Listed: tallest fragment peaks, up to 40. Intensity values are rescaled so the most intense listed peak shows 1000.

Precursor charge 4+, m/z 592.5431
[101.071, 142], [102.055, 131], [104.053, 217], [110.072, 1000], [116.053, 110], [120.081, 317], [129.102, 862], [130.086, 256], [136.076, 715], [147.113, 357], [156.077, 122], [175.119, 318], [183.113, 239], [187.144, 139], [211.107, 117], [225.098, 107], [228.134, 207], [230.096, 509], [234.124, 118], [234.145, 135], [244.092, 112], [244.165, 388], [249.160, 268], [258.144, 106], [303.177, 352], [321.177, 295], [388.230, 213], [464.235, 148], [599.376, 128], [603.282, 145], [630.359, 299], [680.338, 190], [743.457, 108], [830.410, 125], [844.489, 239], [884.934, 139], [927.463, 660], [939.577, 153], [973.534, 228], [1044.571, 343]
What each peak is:
175.119,y1
388.230,y3
630.359,y4
844.489,y6
973.534,y7
1044.571,y8
884.934,y14²⁺
228.134,b2
211.107,b2-NH3
102.055,imm. E
110.072,imm. H
120.081,imm. F
136.076,imm. Y
Match: LNFSHGTHEYHAETIK[Glutaryl]NVR
Assignment confidence: toss-up
Observed mass: 2366.143 Da

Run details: The sample was sourced from Homo sapiens. Immunoprecipitation with anti-PAX8, anti-HIF2A or rabbit IgG; on-bead trypsin digestion, C18 cleanup, Dionex Ultimate 3000 UHPLC coupled to Q Exactive. Conditions of this sample: material: cells; health: clear cell renal cell carcinoma; treatment: anti-PAX8 pull-down. enzyme=trypsin. Fragmentation: HCD; instrument: Q Exactive.